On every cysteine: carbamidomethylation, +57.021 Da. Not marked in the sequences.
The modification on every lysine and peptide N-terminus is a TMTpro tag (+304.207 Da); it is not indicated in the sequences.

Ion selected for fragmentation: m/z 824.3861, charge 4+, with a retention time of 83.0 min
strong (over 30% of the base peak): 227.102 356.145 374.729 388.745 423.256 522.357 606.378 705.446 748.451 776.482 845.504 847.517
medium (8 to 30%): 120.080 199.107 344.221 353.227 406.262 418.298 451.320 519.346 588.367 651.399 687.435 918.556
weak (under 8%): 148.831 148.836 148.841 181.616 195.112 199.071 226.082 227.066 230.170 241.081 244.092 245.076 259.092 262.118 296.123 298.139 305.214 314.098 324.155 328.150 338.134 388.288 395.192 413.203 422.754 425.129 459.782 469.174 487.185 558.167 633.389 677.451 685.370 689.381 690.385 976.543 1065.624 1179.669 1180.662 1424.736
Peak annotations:
mz,ion
451.32,y1 +K
522.36,y2 +A
651.40,y3 +E
748.45,y4 +P
374.73,y4 2+
845.50,y5 +P
423.26,y5 2+
976.54,y6 +M
406.26,b1 +T
519.35,b2 +L
606.38,b3 +S
705.45,b4 +V
776.48,b5 +A
847.52,b6 +A
918.56,b7 +A
1065.62,b8 +F
1179.67,b9 +N
633.39,y3-H2O
588.37,b3-H2O
687.44,b4-H2O
677.45,a4
195.11,int. PP
199.11,int. EP-CO
226.08,int. NE-H2O
227.07,int. ED-H2O
227.10,int. EP
241.08,int. EE-H2O
244.09,int. NE
245.08,int. ED
259.09,int. EE
262.12,int. FN
298.14,int. PEA
324.16,int. PPE
338.13,int. EPE-H2O
356.15,int. EPE
395.19,int. PPEA
487.19,int. PEEM
120.08,Imm-F
305.21,intact tag
1180.66,b9 M+1
Proposed peptide: TLSVAAAFNEDEDS[Phospho]EPEEMPPEAK (0.99)
Modifications: phosphorylation on S14
Molecular formula: C126[13C]14H219N28[15N]4O54PS
Precursor mass error: -0.9 ppm
Intensity explained: 84%
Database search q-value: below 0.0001
Source protein: PEST proteolytic signal-containing nuclear protein (PCNP, Q8WW12)
Residues: 106-129
Species: Homo sapiens

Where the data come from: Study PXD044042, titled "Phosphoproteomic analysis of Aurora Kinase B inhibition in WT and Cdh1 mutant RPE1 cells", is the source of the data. Taxon: Homo sapiens. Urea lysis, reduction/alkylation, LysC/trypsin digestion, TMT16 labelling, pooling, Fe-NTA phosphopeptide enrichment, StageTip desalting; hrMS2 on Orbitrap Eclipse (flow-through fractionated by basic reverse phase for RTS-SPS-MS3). The sample: strain: RPE1; material: cells; tmt mix: wild type and Cdh1 mutant, barasertib and untreated. Proteolysis was carried out with trypsin. Fragmentation was carried out by HCD, with Orbitrap Eclipse as the instrument.